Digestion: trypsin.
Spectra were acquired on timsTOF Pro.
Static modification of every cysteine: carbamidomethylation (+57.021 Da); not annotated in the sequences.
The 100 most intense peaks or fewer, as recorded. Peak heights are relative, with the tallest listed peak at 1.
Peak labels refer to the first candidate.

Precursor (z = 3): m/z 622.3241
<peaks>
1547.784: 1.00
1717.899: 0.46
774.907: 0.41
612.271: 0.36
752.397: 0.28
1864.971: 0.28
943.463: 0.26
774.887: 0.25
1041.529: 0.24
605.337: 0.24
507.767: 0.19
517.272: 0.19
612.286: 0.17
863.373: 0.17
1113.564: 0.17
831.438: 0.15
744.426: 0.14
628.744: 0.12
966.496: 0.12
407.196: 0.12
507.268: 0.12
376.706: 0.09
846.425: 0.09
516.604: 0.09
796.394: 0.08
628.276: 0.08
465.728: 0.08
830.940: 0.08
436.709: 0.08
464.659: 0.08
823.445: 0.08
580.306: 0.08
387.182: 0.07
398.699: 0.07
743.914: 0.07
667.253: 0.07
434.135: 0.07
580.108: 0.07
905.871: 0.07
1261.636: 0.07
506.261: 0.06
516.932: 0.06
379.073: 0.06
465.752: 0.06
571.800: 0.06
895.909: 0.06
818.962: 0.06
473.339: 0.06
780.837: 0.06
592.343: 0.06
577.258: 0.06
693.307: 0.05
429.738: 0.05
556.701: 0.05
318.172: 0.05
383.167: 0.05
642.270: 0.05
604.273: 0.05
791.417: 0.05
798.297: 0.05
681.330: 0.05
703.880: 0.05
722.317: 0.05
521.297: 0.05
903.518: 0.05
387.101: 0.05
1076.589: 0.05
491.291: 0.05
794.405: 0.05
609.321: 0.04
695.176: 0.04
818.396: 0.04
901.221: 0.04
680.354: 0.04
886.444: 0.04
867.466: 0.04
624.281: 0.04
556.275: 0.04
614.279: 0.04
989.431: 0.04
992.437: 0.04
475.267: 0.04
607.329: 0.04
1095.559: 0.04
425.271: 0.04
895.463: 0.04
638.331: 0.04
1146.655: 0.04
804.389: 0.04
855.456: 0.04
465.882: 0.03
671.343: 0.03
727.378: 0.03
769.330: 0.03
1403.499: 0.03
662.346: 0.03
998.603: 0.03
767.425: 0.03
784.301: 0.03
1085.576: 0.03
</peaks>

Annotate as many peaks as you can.
407.196: y3
506.261: y4
605.337: y5
752.397: y6
376.706: y6(2+)
823.445: y7
1547.784: y13
516.604: y13(3+)
830.940: y14(2+)
1717.899: y15
1113.564: b10
680.354: b12(2+)
517.272: y9-18(2+)
1095.559: b10-18
671.343: b12-18(2+)
1085.576: a10
1864.971: precursor
612.271: int PQRDD
831.438: y14(2+)+i

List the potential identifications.
FGLPQRDDLAFVVMEK
Confidence: 99%